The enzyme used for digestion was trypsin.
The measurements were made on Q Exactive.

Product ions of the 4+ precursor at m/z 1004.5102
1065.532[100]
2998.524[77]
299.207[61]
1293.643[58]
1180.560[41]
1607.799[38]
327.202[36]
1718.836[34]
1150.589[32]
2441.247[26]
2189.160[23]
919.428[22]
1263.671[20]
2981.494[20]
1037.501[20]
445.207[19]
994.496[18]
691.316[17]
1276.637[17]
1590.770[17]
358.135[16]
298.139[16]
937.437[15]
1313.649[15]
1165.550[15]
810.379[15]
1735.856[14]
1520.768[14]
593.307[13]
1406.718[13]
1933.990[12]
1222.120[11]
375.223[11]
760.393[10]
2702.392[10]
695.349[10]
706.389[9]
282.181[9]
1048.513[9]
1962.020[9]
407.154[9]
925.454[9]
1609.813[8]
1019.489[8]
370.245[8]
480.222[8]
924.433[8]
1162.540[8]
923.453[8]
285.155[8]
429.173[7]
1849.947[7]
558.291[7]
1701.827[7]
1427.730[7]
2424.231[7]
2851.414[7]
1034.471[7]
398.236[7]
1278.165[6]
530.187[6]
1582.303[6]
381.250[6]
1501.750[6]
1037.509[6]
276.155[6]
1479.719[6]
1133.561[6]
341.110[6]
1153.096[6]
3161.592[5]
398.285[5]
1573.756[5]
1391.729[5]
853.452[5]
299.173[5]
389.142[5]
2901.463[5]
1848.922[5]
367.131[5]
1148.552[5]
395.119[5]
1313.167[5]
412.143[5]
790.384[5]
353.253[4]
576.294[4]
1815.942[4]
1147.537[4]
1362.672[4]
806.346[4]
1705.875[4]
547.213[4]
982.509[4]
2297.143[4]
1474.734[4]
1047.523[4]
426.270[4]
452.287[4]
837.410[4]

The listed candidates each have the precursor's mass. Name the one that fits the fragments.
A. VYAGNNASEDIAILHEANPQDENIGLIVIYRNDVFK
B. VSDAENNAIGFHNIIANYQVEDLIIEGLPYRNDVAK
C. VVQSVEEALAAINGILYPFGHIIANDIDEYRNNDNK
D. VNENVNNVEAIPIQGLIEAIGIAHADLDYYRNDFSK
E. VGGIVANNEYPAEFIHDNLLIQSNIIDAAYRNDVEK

E: VGGIVANNEYPAEFIHDNLLIQSNIIDAAYRNDVEK. Tally of matched b and y ions: 0 for A, 0 for B, 1 for C, 3 for D and 20 for E.

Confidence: 0.99
Annotated peaks: 276.16 y2; 285.16 int(VAN); 298.14 int(PAE); 299.21 a4; 327.20 b4; 358.14 int(NNE); 375.22 y3; 389.14 int(NEY-H2O); 398.24 int(IVAN); 407.15 int(NEY); 426.27 b5; 429.17 int(ANNE); 445.21 int(PAEF); 480.22 int(IHDN); 558.29 int(PAEFI); 695.35 y12-NH3 2+; 760.39 y6; 837.41 b9-NH3; 923.45 y7; 994.50 y8; 1047.52 y9-H2O; 1048.51 y9-NH3; 1065.53 y9; 1162.54 y10-H2O; 1180.56 y10; 1293.64 y11; 1406.72 y12; 1520.77 y13; 1590.77 y14-NH3; 1607.80 y14; 1718.84 y15-NH3; 1735.86 y15; 1962.02 y17; 2189.16 y19; 2424.23 y21-NH3; 2441.25 y21; 2901.46 y25; 2981.49 y26-NH3; 2998.52 y26; 3161.59 y27